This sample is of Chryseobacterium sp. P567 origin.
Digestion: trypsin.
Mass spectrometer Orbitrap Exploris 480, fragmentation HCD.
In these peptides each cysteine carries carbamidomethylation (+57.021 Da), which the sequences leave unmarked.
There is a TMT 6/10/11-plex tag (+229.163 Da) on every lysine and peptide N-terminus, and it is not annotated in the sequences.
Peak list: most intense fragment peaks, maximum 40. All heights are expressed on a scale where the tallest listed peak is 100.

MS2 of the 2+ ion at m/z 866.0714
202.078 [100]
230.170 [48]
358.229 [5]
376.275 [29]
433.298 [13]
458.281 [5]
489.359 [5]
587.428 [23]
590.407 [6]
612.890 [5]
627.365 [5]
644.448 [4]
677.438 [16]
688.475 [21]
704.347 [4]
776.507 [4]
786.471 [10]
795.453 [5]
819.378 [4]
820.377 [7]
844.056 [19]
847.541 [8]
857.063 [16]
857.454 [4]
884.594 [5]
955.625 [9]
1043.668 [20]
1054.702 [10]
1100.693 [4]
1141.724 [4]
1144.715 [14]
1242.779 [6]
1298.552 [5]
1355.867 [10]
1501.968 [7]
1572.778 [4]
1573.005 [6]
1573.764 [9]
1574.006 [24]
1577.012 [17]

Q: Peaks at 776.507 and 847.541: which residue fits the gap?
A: That is a gap of 71.034, so it matches alanine (A) (residue mass 71.037).

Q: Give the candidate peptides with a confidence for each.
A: KTPVAVSTIK 99%

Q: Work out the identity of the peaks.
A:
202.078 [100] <n/a>
230.170 [48] <intact tag>
358.229 [5] <n/a>
376.275 [29] <y1>
433.298 [13] <n/a>
458.281 [5] <n/a>
489.359 [5] <y2>
587.428 [23] <b1>
590.407 [6] <y3>
612.890 [5] <b8-H2O++>
627.365 [5] <n/a>
644.448 [4] <n/a>
677.438 [16] <y4>
688.475 [21] <b2>
704.347 [4] <n/a>
776.507 [4] <y5>
786.471 [10] <n/a>
795.453 [5] <n/a>
819.378 [4] <n/a>
820.377 [7] <n/a>
844.056 [19] <n/a>
847.541 [8] <y6>
857.063 [16] <precursor-H2O++>
857.454 [4] <n/a>
884.594 [5] <b4>
955.625 [9] <b5>
1043.668 [20] <y8>
1054.702 [10] <b6>
1100.693 [4] <n/a>
1141.724 [4] <b7>
1144.715 [14] <y9>
1242.779 [6] <b8>
1298.552 [5] <n/a>
1355.867 [10] <b9>
1501.968 [7] <n/a>
1572.778 [4] <n/a>
1573.005 [6] <n/a>
1573.764 [9] <n/a>
1574.006 [24] <n/a>
1577.012 [17] <n/a>

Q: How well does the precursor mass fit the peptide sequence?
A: Theoretical m/z 866.0710; mass error +0.5 ppm.

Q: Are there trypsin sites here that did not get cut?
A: 1 (after K1).

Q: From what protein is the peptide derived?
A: TonB-dependent receptor (AOB46_08000, A0A0N0IWQ5, Chryseobacterium indologenes), residues 53 to 62 (other genes whose proteins hold it: 6).

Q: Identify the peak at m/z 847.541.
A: The ion at m/z 847.541 is y6, corresponding to the last 6 residues (AVSTIK), charge 1+.